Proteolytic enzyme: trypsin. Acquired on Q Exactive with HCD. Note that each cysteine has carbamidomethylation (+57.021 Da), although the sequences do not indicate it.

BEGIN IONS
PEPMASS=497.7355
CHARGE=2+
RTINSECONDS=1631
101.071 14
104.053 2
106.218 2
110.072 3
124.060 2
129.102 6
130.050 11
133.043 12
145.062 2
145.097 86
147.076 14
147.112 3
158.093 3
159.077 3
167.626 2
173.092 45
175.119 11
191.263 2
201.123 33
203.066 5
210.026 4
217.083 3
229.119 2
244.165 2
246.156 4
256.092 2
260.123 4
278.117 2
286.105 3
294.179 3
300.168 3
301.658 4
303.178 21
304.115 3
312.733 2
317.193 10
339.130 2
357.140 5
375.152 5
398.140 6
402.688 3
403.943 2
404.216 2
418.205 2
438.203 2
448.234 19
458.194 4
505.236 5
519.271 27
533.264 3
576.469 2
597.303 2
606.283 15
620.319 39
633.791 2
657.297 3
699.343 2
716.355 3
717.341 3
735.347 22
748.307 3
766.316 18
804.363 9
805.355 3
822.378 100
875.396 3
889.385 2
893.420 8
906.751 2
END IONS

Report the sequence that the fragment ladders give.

The neutral mass calculated from the precursor m/z 497.7355 and charge 2+ is 993.456 Da.

With water plus a proton (19.018) as the starting point, the y ladder from the C-terminus reads:
y1 175.119: +156.101 = R
y2 246.156: +71.037 = A
y3 317.193: +71.037 = A
y4 448.234: +131.041 = M
y5 519.271: +71.037 = A
y6 620.319: +101.048 = T
y7 735.347: +115.028 = D
y8 822.378: +87.031 = S
y9 893.420: +71.042 = A
Step from the final y ion to the whole peptide (MH+): 101.04 = T

From a start of one proton (1.007), the b ions read from the N-terminal end:
b2 173.092: +172.085 = possibly A + T (order not shown)
b3 260.123: +87.031 = S
b4 375.152: +115.029 = D

It matches TASDTAMAAR, which is 993.455 Da by calculation.

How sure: 99%
Ion assignments:
  822.378 y8+
  145.097 a2+
  173.092 b2+
  620.319 y6+
  519.271 y5+
  735.347 y7+
  448.234 y4+
  175.119 y1+
  317.193 y3+
  804.363 y8-H2O+
  893.420 y9+
  357.140 b4-H2O+
  375.152 b4+
  203.066 int SD
  246.156 y2+
  301.658 y6-H2O++
  260.123 b3+
  217.083 int DT
  159.077 int AS
  402.688 y8-H2O++
  805.355 y8-NH3+
  717.341 y7-H2O+
  286.105 int SDT-H2O
  304.115 int SDT
  300.168 y3-NH3+
  158.093 y1-NH3+
  438.203 y9-H2O++
  104.053 M immonium
Likely co-fragmented peptide: DLCTSDQR [z=2] - b2+ 229.119, y2+ 303.178, y3+ 418.205, y4+ 505.236, y5+ 606.283, y6+ 766.316